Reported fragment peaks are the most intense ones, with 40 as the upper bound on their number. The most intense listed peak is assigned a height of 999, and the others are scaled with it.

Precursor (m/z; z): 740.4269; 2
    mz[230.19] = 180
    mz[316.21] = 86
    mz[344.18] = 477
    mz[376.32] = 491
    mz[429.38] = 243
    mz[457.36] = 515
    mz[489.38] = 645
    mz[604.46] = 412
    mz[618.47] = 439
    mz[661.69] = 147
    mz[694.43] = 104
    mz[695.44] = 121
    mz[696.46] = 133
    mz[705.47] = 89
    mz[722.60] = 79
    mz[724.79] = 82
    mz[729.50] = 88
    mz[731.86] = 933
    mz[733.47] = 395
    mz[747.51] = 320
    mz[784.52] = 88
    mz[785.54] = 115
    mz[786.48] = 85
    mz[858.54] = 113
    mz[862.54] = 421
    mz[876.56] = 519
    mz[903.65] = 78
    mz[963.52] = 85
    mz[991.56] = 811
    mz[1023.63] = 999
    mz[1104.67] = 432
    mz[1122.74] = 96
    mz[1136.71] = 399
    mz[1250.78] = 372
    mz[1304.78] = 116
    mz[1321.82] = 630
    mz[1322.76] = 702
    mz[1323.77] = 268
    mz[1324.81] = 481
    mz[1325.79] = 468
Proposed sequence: (+229.16)-NLFEEELK(+229.16) (prob. 99%)
Monoisotopic mass: 1478.8386 Da
Explained intensity: 67%
Bond coverage: 7 of 7
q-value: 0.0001
Protein: Hyaluronan mediated motility receptor (HMMR, O75330)
Species: Homo sapiens
Precursor neutral mass: 1478.839 Da
Stretches of unproven order: none
Fragment ions:
y1 376.32
y2 489.38
y3 618.47
y4 747.51
y5 876.56
y6 1023.63
y7 1136.71
b1 344.18
b2 457.36
b3 604.46
b4 733.47
b5 862.54
b6 991.56
b7 1104.67
y4-H2O 729.50
y5-H2O 858.54
a1 316.21
a2 429.38
a4 705.47
a6 963.52
parent-H2O 2+ 731.86

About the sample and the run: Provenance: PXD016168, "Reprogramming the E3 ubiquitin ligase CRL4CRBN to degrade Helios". Species sampled: Homo sapiens. Experimental condition: run type: fraction series; strain: Jurkat; material: cells; health: T-cell acute lymphoblastic leukemia cell line; time: 4 hours; tmt channels: vehicle (DMSO) x3, ALV1 1 µM, ALV2 1 µM; fraction: 11. Proteins were cut into peptides with trypsin. Peptides were fragmented with CID and the spectra were recorded on Orbitrap Fusion Lumos. Fragments were measured at unit resolution, so match them within 0.5 m/z.